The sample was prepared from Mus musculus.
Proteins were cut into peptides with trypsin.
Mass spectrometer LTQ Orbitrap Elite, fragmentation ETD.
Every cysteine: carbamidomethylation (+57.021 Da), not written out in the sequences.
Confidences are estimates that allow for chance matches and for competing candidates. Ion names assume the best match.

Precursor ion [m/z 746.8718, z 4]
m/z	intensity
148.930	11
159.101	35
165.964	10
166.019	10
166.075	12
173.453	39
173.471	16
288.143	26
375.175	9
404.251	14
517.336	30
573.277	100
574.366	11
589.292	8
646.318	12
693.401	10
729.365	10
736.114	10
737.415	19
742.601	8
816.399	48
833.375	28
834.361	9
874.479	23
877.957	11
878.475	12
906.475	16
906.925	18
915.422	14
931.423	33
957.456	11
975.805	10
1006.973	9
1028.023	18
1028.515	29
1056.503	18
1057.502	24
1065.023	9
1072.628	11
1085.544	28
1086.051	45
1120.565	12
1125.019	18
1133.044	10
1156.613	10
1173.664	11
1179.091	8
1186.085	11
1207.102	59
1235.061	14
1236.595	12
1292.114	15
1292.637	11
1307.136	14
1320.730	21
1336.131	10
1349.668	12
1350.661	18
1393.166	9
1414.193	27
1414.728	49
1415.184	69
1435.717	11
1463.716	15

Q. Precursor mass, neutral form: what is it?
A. 2983.458 Da, the result of (m/z minus 1.00728) times 4.

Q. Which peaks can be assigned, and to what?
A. 573.28 is z5, 1207.10 is c22^2, 816.40 is z8, 1086.05 is c19^2 iso1, 159.10 is z1, 931.42 is z9, 517.34 is c5, 1085.54 is c19^2, 833.38 is z15^2, 1414.19 is c26^2, 288.14 is z2, 874.48 is c8, 1320.73 is c12, 737.42 is c7, 1056.50 is z19^2, 1125.02 is z20^2, 1028.02 is c18^2, 906.48 is c16^2, 404.25 is c4, 1235.06 is z22^2, 646.32 is y6, 1349.67 is c25^2, 1173.66 is c11, 877.96 is c15^2, 1072.63 is c10, 729.37 is z7, 375.18 is z3, 1006.97 is z18^2, 589.29 is y5

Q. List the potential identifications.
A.
- VLSSLGYHVVTFDYRGWGDSVGTPSER, probability 0.99